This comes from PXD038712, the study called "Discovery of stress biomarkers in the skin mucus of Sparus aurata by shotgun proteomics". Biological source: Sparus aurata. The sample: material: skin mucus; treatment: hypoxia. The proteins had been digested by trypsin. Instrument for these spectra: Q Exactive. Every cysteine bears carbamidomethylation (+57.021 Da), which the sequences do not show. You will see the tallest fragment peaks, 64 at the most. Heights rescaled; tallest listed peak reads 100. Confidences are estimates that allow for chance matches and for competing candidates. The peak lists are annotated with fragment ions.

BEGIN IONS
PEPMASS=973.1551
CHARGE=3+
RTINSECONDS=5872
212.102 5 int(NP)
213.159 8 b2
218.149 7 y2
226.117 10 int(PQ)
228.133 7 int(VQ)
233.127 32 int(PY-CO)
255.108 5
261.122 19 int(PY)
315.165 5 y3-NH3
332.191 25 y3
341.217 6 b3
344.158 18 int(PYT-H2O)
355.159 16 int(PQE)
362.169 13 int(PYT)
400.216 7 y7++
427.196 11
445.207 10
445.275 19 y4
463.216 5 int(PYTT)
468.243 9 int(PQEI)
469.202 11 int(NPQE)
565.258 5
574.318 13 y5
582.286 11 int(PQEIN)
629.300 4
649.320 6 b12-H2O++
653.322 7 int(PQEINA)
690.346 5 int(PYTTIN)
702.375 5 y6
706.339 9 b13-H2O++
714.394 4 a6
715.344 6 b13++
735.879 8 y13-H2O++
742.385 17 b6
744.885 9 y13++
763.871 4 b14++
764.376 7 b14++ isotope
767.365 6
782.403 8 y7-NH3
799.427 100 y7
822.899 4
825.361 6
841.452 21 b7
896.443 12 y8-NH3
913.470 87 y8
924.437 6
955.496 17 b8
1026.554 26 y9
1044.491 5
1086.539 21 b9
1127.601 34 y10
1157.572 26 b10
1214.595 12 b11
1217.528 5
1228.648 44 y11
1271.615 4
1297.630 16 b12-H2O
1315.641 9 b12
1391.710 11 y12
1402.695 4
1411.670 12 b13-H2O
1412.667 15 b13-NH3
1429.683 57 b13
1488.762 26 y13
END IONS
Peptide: IVQTYHVNMAGTNPYTTINPQEINAK (very strong, 99%)
Elemental formula: C128H201N35O41S | Matched intensity: 92% | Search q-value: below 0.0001 | From protein: Actinin, alpha 1 (ACTN1, A0A671YBY3) | Position in protein: 578-603 | Organism: Sparus aurata